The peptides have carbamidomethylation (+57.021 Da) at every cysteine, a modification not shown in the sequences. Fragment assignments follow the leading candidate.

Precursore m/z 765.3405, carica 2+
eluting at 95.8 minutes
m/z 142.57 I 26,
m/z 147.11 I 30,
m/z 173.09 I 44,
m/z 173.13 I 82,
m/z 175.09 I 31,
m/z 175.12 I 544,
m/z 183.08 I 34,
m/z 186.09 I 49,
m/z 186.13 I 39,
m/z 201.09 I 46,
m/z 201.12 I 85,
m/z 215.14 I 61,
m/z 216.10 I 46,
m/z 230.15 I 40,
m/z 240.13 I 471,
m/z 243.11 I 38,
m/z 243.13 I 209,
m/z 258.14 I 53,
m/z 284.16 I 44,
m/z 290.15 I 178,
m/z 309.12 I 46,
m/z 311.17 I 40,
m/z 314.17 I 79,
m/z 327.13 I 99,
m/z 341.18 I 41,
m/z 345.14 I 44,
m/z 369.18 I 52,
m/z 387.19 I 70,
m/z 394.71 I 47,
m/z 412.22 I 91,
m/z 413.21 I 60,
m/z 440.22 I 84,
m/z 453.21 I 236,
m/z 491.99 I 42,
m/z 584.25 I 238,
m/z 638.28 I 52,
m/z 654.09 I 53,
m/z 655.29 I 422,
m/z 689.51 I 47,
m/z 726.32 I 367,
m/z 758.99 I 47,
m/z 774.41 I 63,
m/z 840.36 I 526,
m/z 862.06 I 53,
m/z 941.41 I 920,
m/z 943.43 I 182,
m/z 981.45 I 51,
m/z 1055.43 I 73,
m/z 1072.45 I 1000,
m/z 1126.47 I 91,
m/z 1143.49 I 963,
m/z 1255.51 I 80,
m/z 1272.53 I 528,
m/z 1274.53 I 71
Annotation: 175.12 [y1 +R]; 290.15 [y2 +D]; 453.21 [y3 +Y]; 584.25 [y4 +M]; 655.29 [y5 +A]; 726.32 [y6 +A]; 840.36 [y7 +N]; 941.41 [y8 +T]; 1072.45 [y9 +M]; 1143.49 [y10 +A]; 1272.53 [y11 +E]; 258.14 [b3 +GSI]; 387.19 [b4 +E]; 1055.43 [y9-NH3]; 1126.47 [y10-NH3]; 1255.51 [y11-NH3]; 240.13 [b3-H2O]; 369.18 [b4-H2O]; 440.22 [b5-H2O]; 230.15 [a3]; 173.09 [internal EA-CO]; 173.13 [internal SI-CO]; 183.08 [internal EA-H2O]; 186.09 [internal NA]; 201.09 [internal EA]; 201.12 [internal SI]; 215.14 [internal IE-CO]; 216.10 [internal TN]; 243.13 [internal IE]; 314.17 [internal IEA]
Proposed sequence: GSIEAMTNAAMYDR
Conf.: 99%
Calculated mass: 1528.6650 Da | Precursor error: +0.9 ppm | Cleavages seen: 11 of 13 | Protein: diguanylate cyclase (B9G79_14755, A0A1Z3NB86) | Location: 133-146 | Measured neutral mass: 1528.666 Da

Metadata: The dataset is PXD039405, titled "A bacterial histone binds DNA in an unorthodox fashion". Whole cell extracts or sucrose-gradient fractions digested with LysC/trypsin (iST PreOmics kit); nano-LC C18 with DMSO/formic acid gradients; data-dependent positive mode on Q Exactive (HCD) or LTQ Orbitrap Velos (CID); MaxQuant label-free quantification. Proteins were subjected to digestion with trypsin. The fragments were produced by HCD.